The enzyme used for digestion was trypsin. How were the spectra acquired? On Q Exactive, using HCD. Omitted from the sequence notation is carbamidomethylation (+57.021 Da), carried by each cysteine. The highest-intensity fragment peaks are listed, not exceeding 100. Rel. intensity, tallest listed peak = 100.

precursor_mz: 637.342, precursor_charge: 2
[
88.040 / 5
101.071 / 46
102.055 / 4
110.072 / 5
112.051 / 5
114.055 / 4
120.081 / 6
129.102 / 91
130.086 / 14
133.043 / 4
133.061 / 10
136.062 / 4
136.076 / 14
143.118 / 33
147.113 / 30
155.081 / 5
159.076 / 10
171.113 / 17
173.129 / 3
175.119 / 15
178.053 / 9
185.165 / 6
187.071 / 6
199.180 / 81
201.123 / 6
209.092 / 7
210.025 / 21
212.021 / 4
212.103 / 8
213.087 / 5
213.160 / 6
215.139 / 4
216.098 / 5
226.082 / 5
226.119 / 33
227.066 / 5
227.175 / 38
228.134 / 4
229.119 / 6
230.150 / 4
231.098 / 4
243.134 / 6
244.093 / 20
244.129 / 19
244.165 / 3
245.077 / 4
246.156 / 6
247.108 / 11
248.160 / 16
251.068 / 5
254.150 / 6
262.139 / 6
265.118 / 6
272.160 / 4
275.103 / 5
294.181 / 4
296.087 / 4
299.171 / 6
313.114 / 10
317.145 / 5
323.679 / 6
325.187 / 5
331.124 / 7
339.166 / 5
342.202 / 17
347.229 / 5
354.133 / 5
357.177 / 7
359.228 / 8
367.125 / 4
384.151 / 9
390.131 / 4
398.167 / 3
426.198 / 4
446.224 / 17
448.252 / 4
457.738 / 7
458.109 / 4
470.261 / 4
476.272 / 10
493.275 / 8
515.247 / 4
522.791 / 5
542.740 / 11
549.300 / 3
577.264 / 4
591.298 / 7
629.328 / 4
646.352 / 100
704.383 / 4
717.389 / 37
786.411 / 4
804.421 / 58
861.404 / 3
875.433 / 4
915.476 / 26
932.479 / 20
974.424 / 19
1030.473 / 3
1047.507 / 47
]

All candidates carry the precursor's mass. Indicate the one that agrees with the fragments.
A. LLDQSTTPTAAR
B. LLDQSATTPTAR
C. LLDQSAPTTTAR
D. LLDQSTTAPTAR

Selected: C, LLDQSAPTTTAR. Totals of matched b and y ions: 9 for A, 11 for B, 13 for C and 9 for D.

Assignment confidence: secure, 99%
Ions assigned: immonium D (88.040) | immonium Q (101.071) | y(1) (175.119) | a(2) (199.180) | b(2) (227.175) | y(2) (246.156) | int(DQS-H2O) (313.114) | y(6) 2+ (323.679) | int(DQS) (331.124) | b(3) (342.202) | int(LDQ) (357.177) | y(4) (448.252) | y(9)-H2O 2+ (457.738) | b(4) (470.261) | y(10)-H2O 2+ (515.247) | y(5) (549.300) | y(6)-NH3 (629.328) | y(6) (646.352) | y(7) (717.389) | y(8)-H2O (786.411) | y(8) (804.421) | y(9) (932.479) | y(10)-NH3 (1030.473) | y(10) (1047.507)